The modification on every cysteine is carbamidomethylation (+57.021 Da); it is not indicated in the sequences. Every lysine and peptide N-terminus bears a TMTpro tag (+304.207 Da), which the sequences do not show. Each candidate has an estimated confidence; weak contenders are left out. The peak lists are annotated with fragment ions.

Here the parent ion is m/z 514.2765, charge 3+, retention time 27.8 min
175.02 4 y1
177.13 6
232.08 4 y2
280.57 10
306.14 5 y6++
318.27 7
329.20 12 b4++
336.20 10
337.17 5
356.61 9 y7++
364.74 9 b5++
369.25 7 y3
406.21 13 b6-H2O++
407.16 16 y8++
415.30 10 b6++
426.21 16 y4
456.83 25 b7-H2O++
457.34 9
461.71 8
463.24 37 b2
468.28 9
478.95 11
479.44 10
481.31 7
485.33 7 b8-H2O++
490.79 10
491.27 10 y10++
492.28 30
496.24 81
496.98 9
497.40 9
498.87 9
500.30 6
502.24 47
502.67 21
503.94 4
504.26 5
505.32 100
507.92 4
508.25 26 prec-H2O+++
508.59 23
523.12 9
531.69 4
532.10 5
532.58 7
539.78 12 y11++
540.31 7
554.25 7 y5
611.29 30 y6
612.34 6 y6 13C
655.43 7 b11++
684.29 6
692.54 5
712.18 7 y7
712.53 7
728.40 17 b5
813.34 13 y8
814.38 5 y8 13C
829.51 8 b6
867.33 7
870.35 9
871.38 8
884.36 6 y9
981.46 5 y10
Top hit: SAPPATTGQGHGR
Est. probability: 99%
Chemical formula: C58[13C]7H106N20[15N]2O21; Monoisotopic mass: 1539.8078 Da; Precursor error: -0.1 ppm; Intensity explained: 39%; Bond coverage: 11 of 12; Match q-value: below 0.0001; Protein: Protein kinase domain-containing protein (KY5_4863, A0A291QDU4); Location: 581-593; Species: Streptomyces formicae; Precursor neutral mass: 1539.808 Da

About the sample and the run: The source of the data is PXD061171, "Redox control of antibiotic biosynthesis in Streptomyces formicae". In terms of species, the sample is from Streptomyces formicae. Sample conditions: material: whole-cell biomass; medium: SFM agar; time: 5 days growth. The enzyme used for digestion was trypsin. Acquisition details: instrument Orbitrap Eclipse, fragmentation CID. Fragment m/z values are accurate only to about 0.5.